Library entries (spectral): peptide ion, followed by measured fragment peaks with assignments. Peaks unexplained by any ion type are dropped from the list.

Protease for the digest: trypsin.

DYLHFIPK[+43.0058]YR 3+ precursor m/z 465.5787
120.081;81% (imm(F)) | 136.076;50% (imm(Y)) | 158.092;7% (y1-NH3) | 175.119;34% (y1) | 223.155;14% (int(LH-CO)) | 251.103;100% (a2) | 251.149;48% (int(LH)) | 257.139;11% (int(HF-CO)) |
269.161;7% (int(PK[+43.0058])) | 279.097;13% (b2) | 285.134;16% (int(HF)) | 295.158;22% (y4-NH3^2+) | 303.672;23% (y4^2+) | 321.156;8% (y2-NH3) | 338.182;34% (y2) | 398.218;31% (int(LHF)) |
414.215;8% (int(YLH)) | 492.256;16% (y3-NH3) | 501.245;13% (a4) | 509.281;11% (y3) | 529.240;37% (b4) | 589.309;52% (y4-NH3) | 606.336;78% (y4) | 648.311;14% (a5) |
676.310;18% (b5) | 719.418;6% (y5) | 849.463;12% (y6-NH3) | 866.488;13% (y6)
How sure: fairly confident, 90%